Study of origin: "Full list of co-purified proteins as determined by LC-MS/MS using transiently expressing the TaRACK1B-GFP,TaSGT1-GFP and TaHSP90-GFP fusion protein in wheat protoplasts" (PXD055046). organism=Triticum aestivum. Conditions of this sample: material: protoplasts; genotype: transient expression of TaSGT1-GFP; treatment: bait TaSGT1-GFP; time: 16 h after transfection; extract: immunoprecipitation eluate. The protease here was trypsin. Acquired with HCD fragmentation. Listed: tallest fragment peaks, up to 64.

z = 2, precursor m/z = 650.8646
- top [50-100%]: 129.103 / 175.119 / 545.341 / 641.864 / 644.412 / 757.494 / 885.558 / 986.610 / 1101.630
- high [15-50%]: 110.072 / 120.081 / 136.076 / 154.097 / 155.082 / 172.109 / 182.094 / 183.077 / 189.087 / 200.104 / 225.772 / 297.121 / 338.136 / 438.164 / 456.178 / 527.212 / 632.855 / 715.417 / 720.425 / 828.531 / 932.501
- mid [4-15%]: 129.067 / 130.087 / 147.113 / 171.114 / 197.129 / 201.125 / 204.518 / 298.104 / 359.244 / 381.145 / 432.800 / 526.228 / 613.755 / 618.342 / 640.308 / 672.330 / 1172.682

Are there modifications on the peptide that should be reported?
No reportable modification.

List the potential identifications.
  QADTGAIVSVLAR: 99%

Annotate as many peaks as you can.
{"129.067": "int(GA)", "172.109": "a_2+", "175.119": "y_1+", "182.094": "b_2-H2O+", "183.077": "b_2-NH3+", "200.104": "b_2+", "297.121": "b_3-H2O+", "298.104": "b_3-NH3+", "359.244": "y_3+", "456.178": "b_5-NH3+", "526.228": "b_6-H2O+", "527.212": "b_6-NH3+", "545.341": "y_5+", "641.864": "parent-H2O++", "644.412": "y_6+", "757.494": "y_7+", "828.531": "y_8+", "885.558": "y_9+", "986.610": "y_10+", "1101.630": "y_11+", "1172.682": "y_12+"}

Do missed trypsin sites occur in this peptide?
Count: 0.

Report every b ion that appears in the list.
b2.

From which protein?
Protein transport protein Sec24-like (CAMPLR22A2D_LOCUS123, A0A9R1EM34), residues 793 to 805 (shared; other genes: 5).

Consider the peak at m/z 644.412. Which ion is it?
The m/z 644.412 peak is y_6+, meaning the last 6 residues (VSVLAR), charge 1+.